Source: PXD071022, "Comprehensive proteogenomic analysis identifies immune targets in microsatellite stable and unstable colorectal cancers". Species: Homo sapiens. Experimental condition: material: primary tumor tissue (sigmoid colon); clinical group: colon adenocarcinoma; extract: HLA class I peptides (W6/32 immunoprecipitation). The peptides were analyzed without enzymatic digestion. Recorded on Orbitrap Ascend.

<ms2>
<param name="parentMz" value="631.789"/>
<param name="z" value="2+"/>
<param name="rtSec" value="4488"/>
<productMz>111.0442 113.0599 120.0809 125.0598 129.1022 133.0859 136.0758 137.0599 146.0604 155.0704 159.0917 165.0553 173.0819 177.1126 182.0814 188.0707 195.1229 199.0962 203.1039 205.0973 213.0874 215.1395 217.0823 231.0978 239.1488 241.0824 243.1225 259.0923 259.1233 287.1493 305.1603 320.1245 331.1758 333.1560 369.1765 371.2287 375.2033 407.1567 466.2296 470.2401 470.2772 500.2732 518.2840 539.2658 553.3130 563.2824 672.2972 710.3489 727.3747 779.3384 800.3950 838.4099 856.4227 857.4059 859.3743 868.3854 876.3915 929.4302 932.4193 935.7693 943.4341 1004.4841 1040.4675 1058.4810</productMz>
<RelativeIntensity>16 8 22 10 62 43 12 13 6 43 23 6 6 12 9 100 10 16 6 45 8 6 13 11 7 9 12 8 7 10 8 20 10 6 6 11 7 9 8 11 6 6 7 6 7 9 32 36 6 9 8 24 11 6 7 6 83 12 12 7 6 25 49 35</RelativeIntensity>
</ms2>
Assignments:
205.0973 y_1 +W
320.1245 y_2 +D
407.1567 y_3 +S
779.3384 y_6 +PFQ
876.3915 y_7 +P
1004.4841 y_8 +K
259.0923 b_2 +EE
856.4227 b_7
1058.4810 b_9 +SD
241.0824 b_2-18
369.1765 b_3-18
466.2296 b_4-18
563.2824 b_5-18
710.3489 b_6-18
838.4099 b_7-18
1040.4675 b_9-18
231.0978 a_2
470.2401 internal PPFQ
470.2772 internal KPPF
672.2972 internal PPFQSD
120.0809 imm(F)
159.0917 imm(W)
Sequence: EEKPPFQSDW
Conf.: very strong
Theoretical neutral mass: 1261.5615 Da; Bonds covered: 6 of 9; Protein: Serine/threonine/tyrosine-interacting-like protein 2 (STYXL2, Q5VZP5); Location: 945-954; Measured neutral mass: 1261.563 Da; Stretches of unproven order: P5-Q7